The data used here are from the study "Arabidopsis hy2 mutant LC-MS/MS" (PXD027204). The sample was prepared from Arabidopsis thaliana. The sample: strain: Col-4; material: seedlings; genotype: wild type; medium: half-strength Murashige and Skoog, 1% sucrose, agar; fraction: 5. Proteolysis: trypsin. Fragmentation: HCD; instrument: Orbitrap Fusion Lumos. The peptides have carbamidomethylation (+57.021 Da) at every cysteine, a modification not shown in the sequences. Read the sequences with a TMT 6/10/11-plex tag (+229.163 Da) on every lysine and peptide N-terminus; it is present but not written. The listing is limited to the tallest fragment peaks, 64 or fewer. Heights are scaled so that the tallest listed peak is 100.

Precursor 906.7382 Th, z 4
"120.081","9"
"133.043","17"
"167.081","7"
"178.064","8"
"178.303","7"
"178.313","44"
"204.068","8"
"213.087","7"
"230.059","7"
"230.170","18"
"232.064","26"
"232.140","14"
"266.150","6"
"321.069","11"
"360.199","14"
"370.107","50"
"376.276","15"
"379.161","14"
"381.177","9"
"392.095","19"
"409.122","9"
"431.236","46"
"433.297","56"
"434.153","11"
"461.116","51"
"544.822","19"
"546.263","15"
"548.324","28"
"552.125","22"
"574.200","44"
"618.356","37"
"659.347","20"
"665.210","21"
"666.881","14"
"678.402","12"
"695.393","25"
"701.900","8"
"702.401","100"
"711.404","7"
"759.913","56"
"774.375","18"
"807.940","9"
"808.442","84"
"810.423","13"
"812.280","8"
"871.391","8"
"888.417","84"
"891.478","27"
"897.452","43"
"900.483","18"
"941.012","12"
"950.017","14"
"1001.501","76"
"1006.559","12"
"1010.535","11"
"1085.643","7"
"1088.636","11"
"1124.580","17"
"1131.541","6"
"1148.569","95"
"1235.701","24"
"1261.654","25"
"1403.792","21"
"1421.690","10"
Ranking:
#1 KSDLGEFPAPDPSVLVQNFNISDFN[+0.9840]GK: 99%
Mods: deamidation on N25
Monoisotopic mass: 3622.9128 Da
Share of listed intensity explained: 41%
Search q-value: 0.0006
Assigned peaks:
"120.081","9" imm F
"133.043","17" ?
"167.081","7" ?
"178.064","8" ?
"178.303","7" ?
"178.313","44" ?
"204.068","8" ?
"213.087","7" ?
"230.059","7" ?
"230.170","18" cleaved tag
"232.064","26" ?
"232.140","14" ?
"266.150","6" y3-NH3++
"321.069","11" ?
"360.199","14" ?
"370.107","50" ?
"376.276","15" y1
"379.161","14" ?
"381.177","9" internal PAPD
"392.095","19" ?
"409.122","9" ?
"431.236","46" ?
"433.297","56" y2
"434.153","11" ?
"461.116","51" ?
"544.822","19" b6++
"546.263","15" ?
"548.324","28" y3
"552.125","22" ?
"574.200","44" ?
"618.356","37" b7++
"659.347","20" ?
"665.210","21" ?
"666.881","14" b8++
"678.402","12" ?
"695.393","25" y4
"701.900","8" ?
"702.401","100" b9++
"711.404","7" ?
"759.913","56" ?
"774.375","18" ?
"807.940","9" ?
"808.442","84" b11++
"810.423","13" y5
"812.280","8" ?
"871.391","8" ?
"888.417","84" ?
"891.478","27" b13-H2O++
"897.452","43" y6
"900.483","18" b13++
"941.012","12" b14-H2O++
"950.017","14" b14++
"1001.501","76" ?
"1006.559","12" b15++
"1010.535","11" y7
"1085.643","7" ?
"1088.636","11" b6
"1124.580","17" y8
"1131.541","6" ?
"1148.569","95" ?
"1235.701","24" b7
"1261.654","25" ?
"1403.792","21" b9
"1421.690","10" ?